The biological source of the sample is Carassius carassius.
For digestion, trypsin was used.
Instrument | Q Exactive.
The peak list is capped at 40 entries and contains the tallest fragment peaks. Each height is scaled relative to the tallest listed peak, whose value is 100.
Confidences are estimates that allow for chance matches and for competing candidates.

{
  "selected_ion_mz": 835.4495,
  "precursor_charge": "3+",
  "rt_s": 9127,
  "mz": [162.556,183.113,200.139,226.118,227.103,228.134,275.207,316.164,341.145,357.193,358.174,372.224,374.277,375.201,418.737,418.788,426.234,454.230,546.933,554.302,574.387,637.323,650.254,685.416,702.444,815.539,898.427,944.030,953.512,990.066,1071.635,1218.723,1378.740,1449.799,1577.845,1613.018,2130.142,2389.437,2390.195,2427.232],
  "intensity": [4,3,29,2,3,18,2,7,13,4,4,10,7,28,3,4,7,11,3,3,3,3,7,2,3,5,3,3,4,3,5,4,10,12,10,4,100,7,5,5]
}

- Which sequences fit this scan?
  NLFPENLVQAC[Carbamidomethyl]FQQIQTVVKK, 0.99

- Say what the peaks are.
  200.139 [a2] | 227.103 [PE internal] | 228.134 [b2] | 275.207 [y2] | 341.145 [PEN internal] | 357.193 [b3-H2O] | 358.174 [b3-NH3] | 374.277 [y3] | 375.201 [b3] | 454.230 [PENL internal] | 574.387 [y5] | 685.416 [y6-NH3] | 702.444 [y6] | 815.539 [y7] | 944.030 [y16-NH3++] | 1071.635 [y9] | 1218.723 [y10] | 1378.740 [y11] | 1449.799 [y12] | 1577.845 [y13] | 2130.142 [y18]

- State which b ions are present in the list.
  b2 and b3.

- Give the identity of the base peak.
  Assignment for m/z 2130.142: y18, i.e. the last 18 residues (PENLVQACFQQIQTVVKK), charge 1+.